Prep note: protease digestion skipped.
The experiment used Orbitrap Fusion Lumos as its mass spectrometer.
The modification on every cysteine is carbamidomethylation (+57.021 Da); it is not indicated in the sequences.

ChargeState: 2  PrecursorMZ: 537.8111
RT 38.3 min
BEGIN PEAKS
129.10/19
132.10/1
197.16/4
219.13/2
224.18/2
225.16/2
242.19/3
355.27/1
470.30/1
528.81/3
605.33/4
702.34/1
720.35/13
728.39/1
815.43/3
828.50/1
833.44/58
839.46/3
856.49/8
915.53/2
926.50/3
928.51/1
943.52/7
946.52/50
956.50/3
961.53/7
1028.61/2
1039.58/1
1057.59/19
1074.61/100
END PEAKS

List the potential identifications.
KLIDRTESL (0.95)

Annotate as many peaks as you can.
y1 +L at 132.10 | y2 +S at 219.13 | y5 +RTE at 605.33 | y6 +D at 720.35 | y7 +I at 833.44 | y8 +L at 946.52 | b2 +KL at 242.19 | b3 +I at 355.27 | b4 +D at 470.30 | b7 +RTE at 856.49 | b8 +S at 943.52 | y6-H2O at 702.34 | y7-H2O at 815.43 | y8-H2O at 928.51 | b2-H2O at 224.18 | b2-NH3 at 225.16 | b7-NH3 at 839.46 | b8-NH3 at 926.50 | a7 at 828.50 | a8 at 915.53 | precursor-H2O(2+) at 528.81 | precursor at 1074.61

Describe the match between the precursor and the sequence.
Calculated m/z 537.8113 implies an error of -0.4 ppm.

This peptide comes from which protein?
Lymphocyte-specific protein 1 (LSP1, P33241, Homo sapiens), residues 197 to 205.